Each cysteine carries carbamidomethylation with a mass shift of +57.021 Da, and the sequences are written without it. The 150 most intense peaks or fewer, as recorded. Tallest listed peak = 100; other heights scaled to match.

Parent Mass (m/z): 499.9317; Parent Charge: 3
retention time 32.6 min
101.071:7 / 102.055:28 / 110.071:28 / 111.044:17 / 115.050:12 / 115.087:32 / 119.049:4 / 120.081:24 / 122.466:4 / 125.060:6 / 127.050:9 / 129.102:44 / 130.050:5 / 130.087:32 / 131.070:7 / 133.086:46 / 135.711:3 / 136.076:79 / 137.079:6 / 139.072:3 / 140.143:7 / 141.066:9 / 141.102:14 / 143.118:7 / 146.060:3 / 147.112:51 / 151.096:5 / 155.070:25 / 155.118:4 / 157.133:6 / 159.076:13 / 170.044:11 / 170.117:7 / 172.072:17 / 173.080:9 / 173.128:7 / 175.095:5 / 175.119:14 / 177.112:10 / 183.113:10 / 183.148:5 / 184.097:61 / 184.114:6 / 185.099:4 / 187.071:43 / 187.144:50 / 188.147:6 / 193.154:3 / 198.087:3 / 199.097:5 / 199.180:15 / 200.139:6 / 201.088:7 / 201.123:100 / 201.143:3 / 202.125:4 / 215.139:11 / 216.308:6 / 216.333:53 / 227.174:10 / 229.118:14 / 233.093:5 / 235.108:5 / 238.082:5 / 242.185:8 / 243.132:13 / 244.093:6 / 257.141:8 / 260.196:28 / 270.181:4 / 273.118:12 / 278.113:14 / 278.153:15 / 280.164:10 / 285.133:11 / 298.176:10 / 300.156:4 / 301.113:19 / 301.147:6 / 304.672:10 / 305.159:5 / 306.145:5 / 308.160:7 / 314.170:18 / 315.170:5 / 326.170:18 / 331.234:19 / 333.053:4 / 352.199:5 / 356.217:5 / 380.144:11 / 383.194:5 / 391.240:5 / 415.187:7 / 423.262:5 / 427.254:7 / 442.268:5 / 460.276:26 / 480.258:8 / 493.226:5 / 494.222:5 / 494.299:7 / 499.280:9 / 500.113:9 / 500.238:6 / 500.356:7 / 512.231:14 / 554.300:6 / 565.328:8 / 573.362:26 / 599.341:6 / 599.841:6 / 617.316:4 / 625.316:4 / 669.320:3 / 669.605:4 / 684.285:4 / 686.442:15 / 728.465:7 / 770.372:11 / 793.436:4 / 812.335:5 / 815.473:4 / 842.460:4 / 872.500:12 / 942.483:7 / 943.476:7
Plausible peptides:
1. GGGEPK(+100.02)GELLEAIK [99%]
Modifications: succinylation on K6
Error: +0.7 ppm
Matched intensity: 23%
Source protein: Superoxide dismutase [Mn], mitochondrial (Sod2, P09671)
Location: 109-122
Species: Mus musculus
Ion assignments: 147.112: y1, 260.196: y2, 331.234: y3, 460.276: y4, 573.362: y5, 686.442: y6, 815.473: y7, 872.500: y8, 599.341: y10^2, 115.050: b2, 172.072: b3, 301.113: b4, 812.335: b8, 129.102: y1-18, 130.087: y1-17, 242.185: y2-18, 442.268: y4-18, 273.118: a4, 102.055: imm. E, 599.841: y10^2 isotope

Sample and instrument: The analysed material came from Mus musculus. The digestion used trypsin. Tandem mass spectra were obtained on Q Exactive HF by means of HCD fragmentation.